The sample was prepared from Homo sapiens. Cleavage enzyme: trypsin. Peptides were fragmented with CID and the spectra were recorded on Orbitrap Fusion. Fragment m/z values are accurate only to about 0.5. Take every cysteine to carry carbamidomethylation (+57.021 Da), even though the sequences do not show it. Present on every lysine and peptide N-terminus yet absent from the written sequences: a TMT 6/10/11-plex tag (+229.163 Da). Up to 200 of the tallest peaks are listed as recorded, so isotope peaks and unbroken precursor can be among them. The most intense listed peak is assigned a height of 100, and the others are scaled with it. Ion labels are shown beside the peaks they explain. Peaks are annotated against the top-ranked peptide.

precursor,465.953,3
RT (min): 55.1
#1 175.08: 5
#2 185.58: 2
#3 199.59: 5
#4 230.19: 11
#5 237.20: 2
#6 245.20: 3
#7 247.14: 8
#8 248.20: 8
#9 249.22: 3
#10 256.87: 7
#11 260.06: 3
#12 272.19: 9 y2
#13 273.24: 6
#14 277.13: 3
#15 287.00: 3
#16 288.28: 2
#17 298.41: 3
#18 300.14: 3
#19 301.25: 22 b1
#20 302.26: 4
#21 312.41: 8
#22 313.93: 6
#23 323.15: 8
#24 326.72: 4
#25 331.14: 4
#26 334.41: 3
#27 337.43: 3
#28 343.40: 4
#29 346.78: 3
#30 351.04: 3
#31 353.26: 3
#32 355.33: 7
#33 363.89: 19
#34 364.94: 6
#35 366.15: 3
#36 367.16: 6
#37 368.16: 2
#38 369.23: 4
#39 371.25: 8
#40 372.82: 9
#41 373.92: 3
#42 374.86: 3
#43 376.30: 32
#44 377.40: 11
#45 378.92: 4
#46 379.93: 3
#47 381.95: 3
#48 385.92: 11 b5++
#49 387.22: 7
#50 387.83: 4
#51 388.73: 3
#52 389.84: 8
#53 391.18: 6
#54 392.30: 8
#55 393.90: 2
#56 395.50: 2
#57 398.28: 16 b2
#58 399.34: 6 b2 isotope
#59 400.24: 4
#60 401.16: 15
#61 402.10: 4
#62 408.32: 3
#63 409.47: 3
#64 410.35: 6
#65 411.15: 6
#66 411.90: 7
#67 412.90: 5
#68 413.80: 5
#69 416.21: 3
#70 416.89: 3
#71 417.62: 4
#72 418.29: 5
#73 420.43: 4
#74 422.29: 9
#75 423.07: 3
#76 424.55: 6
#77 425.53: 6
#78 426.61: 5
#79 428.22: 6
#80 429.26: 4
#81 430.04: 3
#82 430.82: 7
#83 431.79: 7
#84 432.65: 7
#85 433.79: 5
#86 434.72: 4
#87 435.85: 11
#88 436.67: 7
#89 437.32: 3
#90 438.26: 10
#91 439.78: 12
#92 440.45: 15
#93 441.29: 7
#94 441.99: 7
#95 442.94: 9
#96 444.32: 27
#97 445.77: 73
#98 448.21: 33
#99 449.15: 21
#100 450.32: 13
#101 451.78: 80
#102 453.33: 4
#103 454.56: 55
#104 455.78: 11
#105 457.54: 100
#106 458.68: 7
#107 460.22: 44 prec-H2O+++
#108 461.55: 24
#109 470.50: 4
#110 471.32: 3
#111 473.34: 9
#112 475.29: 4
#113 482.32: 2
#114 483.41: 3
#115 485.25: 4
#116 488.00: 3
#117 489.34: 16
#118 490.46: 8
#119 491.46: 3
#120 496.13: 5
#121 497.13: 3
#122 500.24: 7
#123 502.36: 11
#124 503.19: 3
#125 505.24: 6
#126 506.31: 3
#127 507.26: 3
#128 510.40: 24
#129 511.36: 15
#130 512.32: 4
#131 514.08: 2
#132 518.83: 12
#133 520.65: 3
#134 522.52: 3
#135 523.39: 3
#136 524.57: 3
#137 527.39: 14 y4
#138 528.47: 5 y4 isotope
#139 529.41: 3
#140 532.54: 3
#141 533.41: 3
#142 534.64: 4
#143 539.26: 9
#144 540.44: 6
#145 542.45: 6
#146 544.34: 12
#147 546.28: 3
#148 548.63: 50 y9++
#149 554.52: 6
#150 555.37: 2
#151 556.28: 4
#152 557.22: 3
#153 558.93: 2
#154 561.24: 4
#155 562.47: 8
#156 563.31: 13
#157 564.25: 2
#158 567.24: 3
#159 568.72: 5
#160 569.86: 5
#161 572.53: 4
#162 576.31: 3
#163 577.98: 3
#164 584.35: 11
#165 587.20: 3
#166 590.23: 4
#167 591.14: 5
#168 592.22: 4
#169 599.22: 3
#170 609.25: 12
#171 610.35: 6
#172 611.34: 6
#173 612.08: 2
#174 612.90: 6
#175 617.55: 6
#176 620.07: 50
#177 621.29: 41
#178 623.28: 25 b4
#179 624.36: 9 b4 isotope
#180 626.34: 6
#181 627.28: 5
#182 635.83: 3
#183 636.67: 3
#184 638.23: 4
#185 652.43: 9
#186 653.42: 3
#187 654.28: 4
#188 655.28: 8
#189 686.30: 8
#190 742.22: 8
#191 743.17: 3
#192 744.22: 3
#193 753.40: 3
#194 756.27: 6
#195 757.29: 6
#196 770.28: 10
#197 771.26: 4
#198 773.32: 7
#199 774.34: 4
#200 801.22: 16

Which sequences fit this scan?
#1 APPQFVVRPR (0.99)